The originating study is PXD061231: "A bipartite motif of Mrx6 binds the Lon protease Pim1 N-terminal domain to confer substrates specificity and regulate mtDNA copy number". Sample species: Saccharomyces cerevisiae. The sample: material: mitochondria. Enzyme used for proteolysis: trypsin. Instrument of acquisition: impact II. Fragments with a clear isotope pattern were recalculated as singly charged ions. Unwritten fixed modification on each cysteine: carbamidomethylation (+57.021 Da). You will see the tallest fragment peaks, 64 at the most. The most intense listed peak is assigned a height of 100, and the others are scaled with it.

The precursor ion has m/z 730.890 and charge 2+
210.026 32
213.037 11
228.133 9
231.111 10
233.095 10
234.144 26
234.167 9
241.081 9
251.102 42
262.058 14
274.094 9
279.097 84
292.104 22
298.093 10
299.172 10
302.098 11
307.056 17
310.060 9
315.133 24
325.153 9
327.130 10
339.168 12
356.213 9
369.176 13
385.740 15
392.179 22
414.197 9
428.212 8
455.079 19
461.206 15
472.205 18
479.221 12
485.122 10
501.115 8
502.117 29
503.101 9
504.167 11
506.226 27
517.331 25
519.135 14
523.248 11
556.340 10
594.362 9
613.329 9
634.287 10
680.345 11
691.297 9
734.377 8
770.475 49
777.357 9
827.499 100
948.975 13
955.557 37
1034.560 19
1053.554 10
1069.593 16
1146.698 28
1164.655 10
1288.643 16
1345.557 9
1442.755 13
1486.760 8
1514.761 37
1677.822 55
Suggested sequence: YDLNQGPVGGLLSK
Certainty: 0.99
Modifications: none
Molecular formula: C65H105N17O21
Monoisotopic mass: 1459.7671 Da
Intensity explained: 42%
Backbone bonds with an ion: 7 of 13
From protein: Cytochrome c mitochondrial import factor CYC2 (CYC2, P38909)
Residues: 341-354
Species: Saccharomyces cerevisiae
Residues whose order the peaks leave open: Y1-D2, P7-G9, G10-L12, S13-K14
Fragment assignments:
m/z 827.499: y9+
m/z 279.097: b2+
m/z 770.475: y8+
m/z 251.102: a2+
m/z 955.557: y10+
m/z 506.226: b4+
m/z 234.144: y2+
m/z 517.331: y5+
m/z 392.179: b3+
m/z 1069.593: y11+
m/z 385.740: y8++
m/z 634.287: b5+
m/z 556.340: y6-H2O+
m/z 1164.655: y12-H2O+
m/z 691.297: b6+
m/z 228.133: internal LN